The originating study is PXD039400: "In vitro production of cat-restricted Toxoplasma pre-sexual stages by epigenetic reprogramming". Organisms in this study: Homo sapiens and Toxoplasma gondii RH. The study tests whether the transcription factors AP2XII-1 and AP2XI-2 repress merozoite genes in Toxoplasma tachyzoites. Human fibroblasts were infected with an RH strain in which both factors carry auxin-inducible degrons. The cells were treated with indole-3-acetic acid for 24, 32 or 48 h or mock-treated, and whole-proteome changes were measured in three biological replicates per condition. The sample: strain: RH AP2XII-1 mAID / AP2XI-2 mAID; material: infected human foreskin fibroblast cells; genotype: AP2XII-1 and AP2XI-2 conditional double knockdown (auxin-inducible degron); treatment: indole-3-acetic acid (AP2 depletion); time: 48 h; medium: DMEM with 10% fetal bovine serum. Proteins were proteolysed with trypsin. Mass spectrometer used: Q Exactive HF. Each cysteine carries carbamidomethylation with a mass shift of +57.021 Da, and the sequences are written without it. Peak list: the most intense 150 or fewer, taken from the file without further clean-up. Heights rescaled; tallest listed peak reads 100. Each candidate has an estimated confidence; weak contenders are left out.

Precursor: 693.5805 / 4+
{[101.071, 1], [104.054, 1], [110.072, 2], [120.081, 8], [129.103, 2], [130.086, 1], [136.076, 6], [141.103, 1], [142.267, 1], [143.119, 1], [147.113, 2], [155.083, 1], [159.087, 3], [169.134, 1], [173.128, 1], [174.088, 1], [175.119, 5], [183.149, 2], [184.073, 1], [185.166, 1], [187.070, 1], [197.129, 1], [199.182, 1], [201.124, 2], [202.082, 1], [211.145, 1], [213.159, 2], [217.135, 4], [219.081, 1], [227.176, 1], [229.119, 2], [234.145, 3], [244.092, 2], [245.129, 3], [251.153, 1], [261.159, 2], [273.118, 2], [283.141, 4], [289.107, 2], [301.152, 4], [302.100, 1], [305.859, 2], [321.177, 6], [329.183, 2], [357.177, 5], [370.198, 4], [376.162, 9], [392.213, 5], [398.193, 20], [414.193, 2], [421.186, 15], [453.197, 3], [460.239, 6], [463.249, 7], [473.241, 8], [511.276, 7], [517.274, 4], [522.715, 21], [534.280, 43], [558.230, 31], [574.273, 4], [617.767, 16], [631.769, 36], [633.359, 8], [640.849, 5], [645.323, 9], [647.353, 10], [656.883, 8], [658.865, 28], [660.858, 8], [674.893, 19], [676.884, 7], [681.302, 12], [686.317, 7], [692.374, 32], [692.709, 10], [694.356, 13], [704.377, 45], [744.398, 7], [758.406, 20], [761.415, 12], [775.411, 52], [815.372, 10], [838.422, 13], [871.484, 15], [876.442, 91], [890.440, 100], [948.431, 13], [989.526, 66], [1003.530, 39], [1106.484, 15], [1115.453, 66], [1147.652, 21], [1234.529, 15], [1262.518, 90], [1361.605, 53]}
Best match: THHFYQDDAFVYPFLDAGLLMDR
Estimated confidence: very high
Mods: none
Chemical formula: C129H179N31O36S
Calculated mass: 2770.2850 Da
Matched intensity: 55%
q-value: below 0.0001
Taxon: Toxoplasma gondii
Precursor neutral mass: 2770.293 Da
Order not fixed by the main ion series: T1-Y5, Q6-D8, Y12-F14, M21-D22
Peak labels: 890.440 (y8), 1262.518 (b10), 1115.453 (b9), 1361.605 (b11), 775.411 (y7), 704.377 (y6), 534.280 (y4), 1003.530 (y9), 631.769 (b10 2+), 558.230 (b9 2+), 522.715 (b8 2+), 1234.529 (a10), 421.186 (y3), 681.302 (b11 2+), 647.353 (y5), 473.241 (int PFLD), 120.081 (immonium F), 686.317 (b5), 136.076 (immonium Y), 175.119 (y1), 357.177 (int LDAG), 217.135 (int PF-CO), 245.129 (int PF), 273.118 (y2-NH3), 201.124 (int LD-CO), 229.119 (int LD), 244.092 (int QD), 110.072 (immonium H), 261.159 (int FL), 199.182 (int LL-CO), 227.176 (int LL), 302.100 (int DDA), 187.070 (int DA), 104.054 (immonium M), 101.071 (immonium Q)